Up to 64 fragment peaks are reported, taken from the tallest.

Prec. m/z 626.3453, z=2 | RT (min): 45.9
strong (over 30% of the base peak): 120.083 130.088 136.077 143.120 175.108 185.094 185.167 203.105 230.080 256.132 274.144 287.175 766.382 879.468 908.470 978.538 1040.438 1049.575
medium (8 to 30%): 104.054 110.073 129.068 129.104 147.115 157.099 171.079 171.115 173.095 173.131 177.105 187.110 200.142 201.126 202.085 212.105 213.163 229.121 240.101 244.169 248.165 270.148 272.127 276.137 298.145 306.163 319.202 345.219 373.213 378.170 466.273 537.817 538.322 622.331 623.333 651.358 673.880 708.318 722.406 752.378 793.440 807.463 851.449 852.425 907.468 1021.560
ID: TTAVLDANFATK
Confidence: 0.90
Mods: none
Elemental formula: C55H90N14O19
Monoisotopic mass: 1250.6507 Da
Precursor mass error: +20.3 ppm
Bond coverage: 9 of 11
Explained peaks:
| m/z | ion |
|---|---|
| 147.12 | y1 |
| 248.17 | y2 |
| 319.20 | y3 |
| 466.27 | y4 |
| 651.36 | y6 |
| 766.38 | y7 |
| 879.47 | y8 |
| 978.54 | y9 |
| 1049.58 | y10 |
| 203.11 | b2 |
| 274.14 | b3 |
| 373.21 | b4 |
| 129.10 | y1-H2O |
| 130.09 | y1-NH3 |
| 185.09 | b2-H2O |
| 256.13 | b3-H2O |
| 175.11 | a2 |
| 345.22 | a4 |
| 143.12 | internal AV-CO |
| 171.12 | internal AV |
| 173.10 | internal TA |
| 185.17 | internal VL-CO |
| 201.13 | internal LD-CO |
| 213.16 | internal VL |
| 229.12 | internal LD |
| 120.08 | imm. F |

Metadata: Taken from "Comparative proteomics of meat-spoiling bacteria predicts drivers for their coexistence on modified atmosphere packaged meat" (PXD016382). Sample conditions: material: bacterial cells; medium: meat simulation medium; time: exponential growth phase. The digesting enzyme was trypsin. The spectra come from Q Exactive HF-X, and fragmentation was by HCD.